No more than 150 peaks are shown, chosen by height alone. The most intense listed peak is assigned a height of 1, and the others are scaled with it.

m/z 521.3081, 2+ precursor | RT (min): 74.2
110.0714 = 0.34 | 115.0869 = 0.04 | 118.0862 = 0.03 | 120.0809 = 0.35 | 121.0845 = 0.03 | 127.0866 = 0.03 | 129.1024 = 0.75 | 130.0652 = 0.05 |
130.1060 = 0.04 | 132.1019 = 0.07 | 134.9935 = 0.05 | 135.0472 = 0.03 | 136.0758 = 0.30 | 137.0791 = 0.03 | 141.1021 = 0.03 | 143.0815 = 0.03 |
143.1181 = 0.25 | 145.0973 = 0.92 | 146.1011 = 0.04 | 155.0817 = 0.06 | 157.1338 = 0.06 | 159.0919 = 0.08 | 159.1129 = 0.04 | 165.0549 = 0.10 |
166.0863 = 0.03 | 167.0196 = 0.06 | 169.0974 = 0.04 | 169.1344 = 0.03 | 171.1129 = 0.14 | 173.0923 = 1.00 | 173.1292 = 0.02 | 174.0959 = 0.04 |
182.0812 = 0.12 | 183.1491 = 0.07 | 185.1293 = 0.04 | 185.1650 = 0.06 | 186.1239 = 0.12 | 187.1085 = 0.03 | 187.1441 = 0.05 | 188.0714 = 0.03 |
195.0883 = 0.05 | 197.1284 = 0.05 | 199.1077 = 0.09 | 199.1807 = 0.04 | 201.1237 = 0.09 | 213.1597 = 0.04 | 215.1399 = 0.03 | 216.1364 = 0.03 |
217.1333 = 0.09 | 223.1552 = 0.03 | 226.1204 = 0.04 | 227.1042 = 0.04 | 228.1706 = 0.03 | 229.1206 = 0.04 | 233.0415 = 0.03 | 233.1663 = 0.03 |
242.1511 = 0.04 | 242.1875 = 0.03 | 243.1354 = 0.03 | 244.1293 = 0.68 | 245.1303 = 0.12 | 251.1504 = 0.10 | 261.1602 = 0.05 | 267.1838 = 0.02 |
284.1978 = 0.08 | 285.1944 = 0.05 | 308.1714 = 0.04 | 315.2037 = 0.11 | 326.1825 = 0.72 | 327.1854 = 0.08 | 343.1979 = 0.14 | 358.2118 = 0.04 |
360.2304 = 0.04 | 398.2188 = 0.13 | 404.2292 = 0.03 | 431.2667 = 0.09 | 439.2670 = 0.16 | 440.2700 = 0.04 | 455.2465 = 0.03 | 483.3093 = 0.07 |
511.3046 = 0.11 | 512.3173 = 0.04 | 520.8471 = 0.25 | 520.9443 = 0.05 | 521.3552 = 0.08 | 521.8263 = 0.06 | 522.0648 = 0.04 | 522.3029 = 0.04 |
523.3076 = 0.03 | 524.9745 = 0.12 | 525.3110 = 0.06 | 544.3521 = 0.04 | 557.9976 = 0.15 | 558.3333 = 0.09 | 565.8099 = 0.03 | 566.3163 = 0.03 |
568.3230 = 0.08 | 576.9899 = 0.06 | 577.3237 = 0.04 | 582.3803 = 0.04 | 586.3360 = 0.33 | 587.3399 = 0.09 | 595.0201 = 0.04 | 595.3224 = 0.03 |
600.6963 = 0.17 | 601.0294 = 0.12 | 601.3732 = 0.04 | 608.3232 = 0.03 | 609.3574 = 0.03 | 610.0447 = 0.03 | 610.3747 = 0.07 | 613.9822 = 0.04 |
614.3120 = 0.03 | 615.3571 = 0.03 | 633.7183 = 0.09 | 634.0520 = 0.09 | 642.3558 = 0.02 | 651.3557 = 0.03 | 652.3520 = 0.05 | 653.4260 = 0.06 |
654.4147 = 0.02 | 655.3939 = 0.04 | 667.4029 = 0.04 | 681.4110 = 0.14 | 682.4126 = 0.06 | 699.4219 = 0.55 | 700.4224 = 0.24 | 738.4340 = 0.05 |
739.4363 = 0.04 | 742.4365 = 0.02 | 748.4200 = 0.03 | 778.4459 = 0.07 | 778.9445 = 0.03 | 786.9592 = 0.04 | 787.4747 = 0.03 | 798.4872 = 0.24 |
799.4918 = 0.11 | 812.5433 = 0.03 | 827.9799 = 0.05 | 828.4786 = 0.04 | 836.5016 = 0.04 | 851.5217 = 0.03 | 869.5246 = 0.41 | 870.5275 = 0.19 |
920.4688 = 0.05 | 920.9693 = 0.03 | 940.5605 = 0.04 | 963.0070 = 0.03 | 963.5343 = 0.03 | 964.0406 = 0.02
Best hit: TAAVIFLHGL - 0.99
Theoretical neutral mass: 1040.6019 Da
Backbone bonds with an ion: 8 of 9
Residues whose order the peaks leave open: H8-G9
Identified fragments:
132.1019 → y1
326.1825 → y3
439.2670 → y4
586.3360 → y5
699.4219 → y6
798.4872 → y7
869.5246 → y8
940.5605 → y9
173.0923 → b2
244.1293 → b3
343.1979 → b4
171.1129 → y2-H2O
308.1714 → y3-H2O
155.0817 → b2-H2O
226.1204 → b3-H2O
145.0973 → a2
216.1364 → a3
315.2037 → a4
115.0869 → int AA-CO
143.0815 → int AA
185.1650 → int VI-CO
195.0883 → int HG
213.1597 → int VI
223.1552 → int LH-CO
233.1663 → int IF-CO
242.1511 → int AAV
251.1504 → int LH
261.1602 → int IF
284.1978 → int AVI
360.2304 → int VIF
398.2188 → int FLH
431.2667 → int AVIF
511.3046 → int IFLH
110.0714 → imm H
120.0809 → imm F
121.0845 → imm F 13C
146.1011 → a2 13C
174.0959 → b2 13C
245.1303 → b3 13C
327.1854 → y3 13C
440.2700 → y4 13C
587.3399 → y5 13C
700.4224 → y6 13C
799.4918 → y7 13C
870.5275 → y8 13C

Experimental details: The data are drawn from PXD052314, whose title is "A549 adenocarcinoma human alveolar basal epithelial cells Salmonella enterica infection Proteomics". Species in the dataset: Escherichia coli and Homo sapiens. The sample: strain: A549; material: cells. These peptides were analyzed without prior protease digestion. Precursors were fragmented using HCD; instrument: Orbitrap Exploris 480.